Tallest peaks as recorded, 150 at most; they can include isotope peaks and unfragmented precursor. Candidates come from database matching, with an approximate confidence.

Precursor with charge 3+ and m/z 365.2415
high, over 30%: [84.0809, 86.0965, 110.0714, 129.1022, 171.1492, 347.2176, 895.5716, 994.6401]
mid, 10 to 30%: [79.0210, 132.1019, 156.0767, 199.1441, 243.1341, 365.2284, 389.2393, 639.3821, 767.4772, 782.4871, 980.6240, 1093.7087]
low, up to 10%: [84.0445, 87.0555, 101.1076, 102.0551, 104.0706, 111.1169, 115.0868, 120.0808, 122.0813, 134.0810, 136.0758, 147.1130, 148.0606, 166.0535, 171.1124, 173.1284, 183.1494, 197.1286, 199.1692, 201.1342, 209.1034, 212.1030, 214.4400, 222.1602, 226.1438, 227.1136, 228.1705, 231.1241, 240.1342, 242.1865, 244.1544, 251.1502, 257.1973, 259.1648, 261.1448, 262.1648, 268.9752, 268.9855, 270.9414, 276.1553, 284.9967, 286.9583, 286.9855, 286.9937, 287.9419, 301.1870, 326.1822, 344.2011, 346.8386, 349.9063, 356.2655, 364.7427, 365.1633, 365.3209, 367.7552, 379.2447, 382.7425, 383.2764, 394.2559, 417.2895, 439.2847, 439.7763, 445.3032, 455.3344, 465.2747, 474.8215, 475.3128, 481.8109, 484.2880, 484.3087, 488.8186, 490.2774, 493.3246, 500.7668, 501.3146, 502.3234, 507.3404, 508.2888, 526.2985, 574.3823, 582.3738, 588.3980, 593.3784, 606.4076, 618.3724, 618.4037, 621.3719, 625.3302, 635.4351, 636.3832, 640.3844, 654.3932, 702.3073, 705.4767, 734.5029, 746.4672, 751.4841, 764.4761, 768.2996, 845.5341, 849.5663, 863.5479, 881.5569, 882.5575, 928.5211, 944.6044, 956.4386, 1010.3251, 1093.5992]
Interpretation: VVKKHIKEL (confident)
Intensity explained: 52%; Bond coverage: 8 of 8; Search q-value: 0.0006; Source protein: Protein regulator of cytokinesis 1 (PRC1, O43663); Order not fixed by the main ion series: none
Fragment matches: 84.04 (imm. E-H2O), 84.08 (imm. K-NH3), 86.10 (imm. L/I), 101.11 (imm. K), 102.06 (imm. E), 110.07 (imm. H), 132.10 (y1+), 171.15 (a2+), 199.14 (b2+), 228.17 (b4++), 242.19 (internal IK), 243.13 (y2-H2O+), 251.15 (internal HI), 257.20 (internal KK), 261.14 (y2+), 356.27 (internal VKK), 379.24 (internal KHI), 389.24 (y3+), 394.26 (internal KKH), 417.29 (b7++), 439.28 (y7-H2O++), 439.78 (y7-NH3++), 455.33 (b4+), 481.81 (b8++), 484.31 (y4-H2O+), 488.82 (y8-H2O++), 493.32 (internal VKKH), 502.32 (y4+), 507.34 (internal KKHI), 508.29 (internal HIKE), 574.38 (b5-H2O+), 621.37 (y5-H2O+), 639.38 (y5+), 640.38 (y5+ isotope), 705.48 (b6+), 767.48 (y6+), 895.57 (y7+), 944.60 (b8-H2O+), 994.64 (y8+), 1093.71 (precursor+)

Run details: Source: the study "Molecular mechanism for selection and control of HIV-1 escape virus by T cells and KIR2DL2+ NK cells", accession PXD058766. The study's record names Homo sapiens and Human immunodeficiency virus 1. Note that the peptides were measured with no protease digestion. These spectra were measured on Q Exactive HF.